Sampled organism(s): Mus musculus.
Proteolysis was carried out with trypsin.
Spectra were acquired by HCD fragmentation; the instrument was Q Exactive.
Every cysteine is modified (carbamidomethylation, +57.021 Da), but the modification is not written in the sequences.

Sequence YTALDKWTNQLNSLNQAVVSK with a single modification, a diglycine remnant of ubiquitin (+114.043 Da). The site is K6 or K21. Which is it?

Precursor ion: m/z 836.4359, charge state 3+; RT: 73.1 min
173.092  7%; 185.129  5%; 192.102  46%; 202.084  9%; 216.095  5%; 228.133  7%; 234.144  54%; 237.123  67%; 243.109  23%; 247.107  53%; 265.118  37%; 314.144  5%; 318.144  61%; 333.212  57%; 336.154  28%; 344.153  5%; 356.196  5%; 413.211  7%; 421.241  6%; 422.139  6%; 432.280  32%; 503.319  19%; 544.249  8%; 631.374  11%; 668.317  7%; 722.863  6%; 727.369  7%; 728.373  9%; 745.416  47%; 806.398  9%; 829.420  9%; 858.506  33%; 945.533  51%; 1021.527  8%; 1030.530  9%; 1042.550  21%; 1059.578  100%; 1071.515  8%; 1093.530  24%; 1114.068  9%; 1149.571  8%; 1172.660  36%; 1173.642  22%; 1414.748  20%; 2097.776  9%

Site = K6; peptide = YTALDK(gg)WTNQLNSLNQAVVSK. Take y2 at 234.144, y3 at 333.212 and y9 at 945.533: this evidence fits K6 and not K21.

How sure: 99%
Explained peaks: 1059.578: y10; 237.123: a2; 318.144: b3-H2O; 333.212: y3; 234.144: y2; 247.107: b2-H2O; 945.533: y9; 745.416: y7; 265.118: b2; 1172.660: y11; 858.506: y8; 432.280: y4; 336.154: b3; 1093.530: b8; 243.109: int NQ; 1042.550: y10-NH3; 1414.748: y13; 503.319: y5; 631.374: y6; 806.398: b6; 544.249: int DK(gg)W; 1021.527: y17-NH3++; 173.092: int TA; 668.317: b10++; 228.133: int LN; 413.211: int NQAV; 421.241: y8-NH3++; 344.153: int TNQ; 216.095: int TN; 185.129: int AL; 314.144: int NQA